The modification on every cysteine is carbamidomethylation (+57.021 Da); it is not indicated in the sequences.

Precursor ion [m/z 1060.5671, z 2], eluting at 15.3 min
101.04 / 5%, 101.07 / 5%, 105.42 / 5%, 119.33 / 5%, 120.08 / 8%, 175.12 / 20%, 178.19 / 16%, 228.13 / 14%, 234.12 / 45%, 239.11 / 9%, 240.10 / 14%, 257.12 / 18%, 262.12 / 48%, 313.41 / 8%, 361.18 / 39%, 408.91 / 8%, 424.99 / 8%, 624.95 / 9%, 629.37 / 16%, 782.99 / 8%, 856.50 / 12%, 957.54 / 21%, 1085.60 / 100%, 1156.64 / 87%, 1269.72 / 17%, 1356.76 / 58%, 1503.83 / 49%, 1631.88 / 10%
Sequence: NFVQQFSLAGATNLNGGLLR (confidence 0.99)
Theoretical neutral mass: 2119.1174 Da
Precursor mass error: +1.0 ppm
Bond coverage: 12 of 19
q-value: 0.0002
Observed mass: 2119.120 Da
Stretches of unproven order: N1-F2, G10-A11, N13-L14, N15-L19
What each peak is:
- 101.07: imm Q
- 120.08: imm F
- 175.12: y1
- 228.13: internal VQ
- 234.12: a2
- 257.12: internal QQ
- 262.12: b2
- 361.18: b3
- 629.37: y6
- 856.50: y8
- 957.54: y9
- 1085.60: y11
- 1156.64: y12
- 1269.72: y13
- 1356.76: y14
- 1503.83: y15
- 1631.88: y16

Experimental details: Proteins were proteolysed with trypsin. These spectra were measured on Orbitrap Fusion Lumos.